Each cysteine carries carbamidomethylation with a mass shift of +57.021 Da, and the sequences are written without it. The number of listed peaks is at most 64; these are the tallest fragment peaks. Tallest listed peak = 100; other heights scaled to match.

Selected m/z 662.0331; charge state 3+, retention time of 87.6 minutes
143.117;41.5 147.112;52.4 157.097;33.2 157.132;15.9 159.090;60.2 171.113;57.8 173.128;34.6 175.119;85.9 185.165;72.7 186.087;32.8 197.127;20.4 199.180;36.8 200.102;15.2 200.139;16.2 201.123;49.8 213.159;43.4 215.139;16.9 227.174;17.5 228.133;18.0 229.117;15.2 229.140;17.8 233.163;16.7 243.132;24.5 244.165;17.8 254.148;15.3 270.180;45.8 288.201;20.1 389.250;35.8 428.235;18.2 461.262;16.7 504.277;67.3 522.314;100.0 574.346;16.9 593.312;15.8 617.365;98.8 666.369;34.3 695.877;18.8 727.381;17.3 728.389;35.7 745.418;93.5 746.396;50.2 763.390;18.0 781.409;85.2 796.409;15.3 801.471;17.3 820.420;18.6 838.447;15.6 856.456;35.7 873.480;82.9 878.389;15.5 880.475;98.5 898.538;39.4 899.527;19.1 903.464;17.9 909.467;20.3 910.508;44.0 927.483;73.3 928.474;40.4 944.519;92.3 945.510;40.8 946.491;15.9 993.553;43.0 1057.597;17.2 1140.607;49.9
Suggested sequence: VGLVGDSVAEIAQQLDTLR (probable, 90%)
PTMs: none | Monoisotopic mass: 1983.0637 Da | Explained intensity: 35% | Cleavages seen: 11 of 18 | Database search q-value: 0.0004 | Protein's organism: Nasonia vitripennis | Precursor neutral mass: 1983.077 Da | Stretches of unproven order: V1-G2, V4-E10
Assigned peaks: 157.097 = b2+; 175.119 = y1+; 270.180 = b3+; 288.201 = y2+; 389.250 = y3+; 428.235 = y7-H2O++; 504.277 = y4+; 617.365 = y5+; 728.389 = y6-NH3+; 745.418 = y6+; 856.456 = y7-NH3+; 873.480 = y7+; 909.467 = b10-H2O+; 927.483 = b10+; 944.519 = y8+; 1057.597 = y9+

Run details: The sample was sourced from Nasonia vitripennis. The digest was prepared with trypsin. The mass spectrometer used for acquisition was Q Exactive HF.